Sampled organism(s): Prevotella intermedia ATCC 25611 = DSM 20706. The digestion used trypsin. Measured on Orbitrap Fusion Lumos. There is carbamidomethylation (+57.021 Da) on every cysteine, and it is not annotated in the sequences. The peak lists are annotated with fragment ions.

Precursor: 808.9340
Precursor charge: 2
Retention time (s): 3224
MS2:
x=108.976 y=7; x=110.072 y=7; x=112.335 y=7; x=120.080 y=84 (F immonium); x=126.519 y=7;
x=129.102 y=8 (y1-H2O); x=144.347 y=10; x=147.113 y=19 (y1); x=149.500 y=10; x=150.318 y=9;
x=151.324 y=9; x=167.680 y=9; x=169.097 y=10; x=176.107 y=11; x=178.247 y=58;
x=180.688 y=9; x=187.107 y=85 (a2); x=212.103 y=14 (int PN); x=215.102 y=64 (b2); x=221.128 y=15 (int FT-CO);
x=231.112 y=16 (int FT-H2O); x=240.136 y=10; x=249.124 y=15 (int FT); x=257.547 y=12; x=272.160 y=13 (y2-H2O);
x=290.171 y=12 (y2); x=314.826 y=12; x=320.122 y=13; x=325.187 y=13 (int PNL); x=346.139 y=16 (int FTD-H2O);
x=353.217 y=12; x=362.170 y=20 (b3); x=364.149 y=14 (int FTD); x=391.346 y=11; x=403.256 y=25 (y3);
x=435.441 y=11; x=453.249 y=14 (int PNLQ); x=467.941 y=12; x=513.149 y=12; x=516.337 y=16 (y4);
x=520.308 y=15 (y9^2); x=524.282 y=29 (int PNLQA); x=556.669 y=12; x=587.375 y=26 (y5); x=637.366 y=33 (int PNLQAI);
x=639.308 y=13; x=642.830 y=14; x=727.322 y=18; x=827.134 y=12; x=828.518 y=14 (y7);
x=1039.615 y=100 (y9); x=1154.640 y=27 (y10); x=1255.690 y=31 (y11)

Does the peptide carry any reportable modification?
Yes. Reportable: methylation on E13.

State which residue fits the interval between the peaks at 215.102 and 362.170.
Gap of 147.068 observed, consistent with residue mass 147.068 for phenylalanine (F).

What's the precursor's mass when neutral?
The value is 1615.853 Da, the product of (m/z − 1.00728) and 2.

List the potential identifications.
DVFTDPNLQAIIE(me)K
Match confidence: high

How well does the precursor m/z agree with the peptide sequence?
The error is +4.8 ppm, given a calculated m/z of 808.9301.

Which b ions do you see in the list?
b2 and b3.

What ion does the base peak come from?
The ion y9 gives the peak at m/z 1039.615; it corresponds to the last 9 residues (PNLQAIIEK), charge 1+.

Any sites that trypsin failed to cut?
Zero missed sites.